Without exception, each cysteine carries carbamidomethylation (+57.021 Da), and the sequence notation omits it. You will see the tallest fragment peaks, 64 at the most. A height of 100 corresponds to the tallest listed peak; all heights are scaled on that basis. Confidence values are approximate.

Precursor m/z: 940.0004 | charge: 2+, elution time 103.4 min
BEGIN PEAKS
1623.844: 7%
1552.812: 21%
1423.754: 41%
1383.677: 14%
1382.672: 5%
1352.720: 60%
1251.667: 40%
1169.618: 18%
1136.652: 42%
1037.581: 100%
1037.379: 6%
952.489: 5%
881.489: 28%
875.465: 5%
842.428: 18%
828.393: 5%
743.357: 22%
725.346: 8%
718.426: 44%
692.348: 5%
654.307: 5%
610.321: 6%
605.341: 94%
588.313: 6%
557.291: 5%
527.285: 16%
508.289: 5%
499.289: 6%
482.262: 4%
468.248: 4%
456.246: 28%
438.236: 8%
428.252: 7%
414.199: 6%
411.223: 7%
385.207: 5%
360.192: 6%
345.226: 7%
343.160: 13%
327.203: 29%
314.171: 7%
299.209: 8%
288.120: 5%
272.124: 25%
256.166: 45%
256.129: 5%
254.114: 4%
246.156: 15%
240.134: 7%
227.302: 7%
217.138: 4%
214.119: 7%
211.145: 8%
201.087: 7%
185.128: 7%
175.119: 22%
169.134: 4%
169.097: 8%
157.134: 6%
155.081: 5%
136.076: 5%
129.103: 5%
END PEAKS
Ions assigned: 175.12 y1, 246.16 y2, 345.23 y3, 508.29 y4, 605.34 y5, 718.43 y6, 881.49 y7, 1037.58 y9, 1136.65 y10, 1251.67 y11, 1352.72 y12, 1423.75 y13, 1552.81 y14, 1623.84 y15, 256.17 b3, 327.20 b4, 456.25 b5, 527.29 b6, 743.36 b8, 842.43 b9, 588.31 y5-17, 438.24 b5-18, 610.32 b7-18, 725.35 b8-18, 299.21 a4, 428.25 a5, 499.29 a6, 157.13 int(AL-28), 185.13 int(AL), 201.09 int(AE), 211.15 int(IP), 254.11 int(AEA-18), 272.12 int(AEA), 288.12 int(ATD), 314.17 int(LAE), 360.19 int(PYV), 385.21 int(ALAE), 136.08 immonium Y
Peptide call: AALAEATDVVGYIPYVAR
Confidence: secure
PTMs: none | Mass error: -1.3 ppm | Explained intensity: 84% | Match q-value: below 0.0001 | From protein: Precorrin-3 methyltransferase (Pden_2536, A1B529) | Position in protein: 24-41 | Precursor neutral mass: 1877.986 Da | Order not shown by the fragments: A1-L3, V10-G11

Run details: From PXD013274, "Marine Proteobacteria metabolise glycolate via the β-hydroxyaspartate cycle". Biological source: Paracoccus denitrificans PD1222. Conditions of this sample: strain: PD1222; material: cells; time: mid-exponential phase; extract: SDS lysate, tryptic peptides (SP3). Proteolytic enzyme: trypsin. Instrument of acquisition: Q Exactive.